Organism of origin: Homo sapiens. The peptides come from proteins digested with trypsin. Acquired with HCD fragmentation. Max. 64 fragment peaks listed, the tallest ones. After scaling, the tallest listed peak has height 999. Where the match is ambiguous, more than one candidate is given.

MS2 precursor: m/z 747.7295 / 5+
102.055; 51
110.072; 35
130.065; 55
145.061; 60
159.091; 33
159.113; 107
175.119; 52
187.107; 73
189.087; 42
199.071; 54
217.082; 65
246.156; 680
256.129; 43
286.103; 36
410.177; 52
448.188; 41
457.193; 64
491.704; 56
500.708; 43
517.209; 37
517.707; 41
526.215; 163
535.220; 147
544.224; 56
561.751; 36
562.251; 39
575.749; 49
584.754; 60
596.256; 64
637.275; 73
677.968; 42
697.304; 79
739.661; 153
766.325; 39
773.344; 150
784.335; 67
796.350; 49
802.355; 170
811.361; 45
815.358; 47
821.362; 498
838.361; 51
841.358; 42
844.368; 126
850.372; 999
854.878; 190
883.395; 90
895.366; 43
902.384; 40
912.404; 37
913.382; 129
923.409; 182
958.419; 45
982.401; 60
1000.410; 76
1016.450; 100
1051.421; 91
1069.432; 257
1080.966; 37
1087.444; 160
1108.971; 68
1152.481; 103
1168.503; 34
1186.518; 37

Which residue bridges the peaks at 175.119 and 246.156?
The difference is 71.037, which corresponds to alanine (A), residue mass 71.037.

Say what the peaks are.
ion	m/z
y1 +R	175.119
y2 +A	246.156
y10	958.419
y16^2+	811.361
y17^2+ +S	854.878
y18^2+ +H	923.409
y19^2+ +W	1016.450
y19^3+	677.968
y21^3+ +GQ	739.661
y22^3+ +T	773.344
y23^3+ +S	802.355
y24^3+ +G	821.362
y25^3+ +S	850.372
y26^3+ +V	883.395
y27^3+ +S	912.404
b2 +GS	145.061
b5 +AGH	410.177
b6 +W	596.256
b7 +T	697.304
b8 +S	784.335
b9 +E	913.382
b9^2+	457.193
b10 +S	1000.410
b10^2+	500.708
b11 +S	1087.444
b11^2+	544.224
b12 +V	1186.518
b13^2+ +S	637.275
b8-H2O	766.325
b9-H2O	895.366
b9-H2O^2+	448.188
b10-H2O	982.401
b10-H2O^2+	491.704
b11-H2O	1069.432
b11-H2O^2+	535.220
b12-H2O	1168.503
b12-H2O^2+	584.754
int(SV-CO)	159.113
int(SV)	187.107
int(TS)	189.087
int(SE-H2O)	199.071
int(SE)	217.082
imm E	102.055
imm H	110.072
imm W	159.091

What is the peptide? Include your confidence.
GSAGHWTSESSVSGSTGQWHSESGSFRPDSPGSGN(deam)AR
How sure: 0.99

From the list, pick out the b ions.
b2, b5, b6, b7, b8, b9, b10, b11, b12 and b13.

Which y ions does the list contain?
y1, y2, y10, y16, y17, y18, y19, y21, y22, y23, y24, y25, y26 and y27.

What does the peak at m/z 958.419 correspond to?
m/z 958.419 corresponds to y10, i.e. the last 10 residues (PDSPGSGNAR), charge 1+.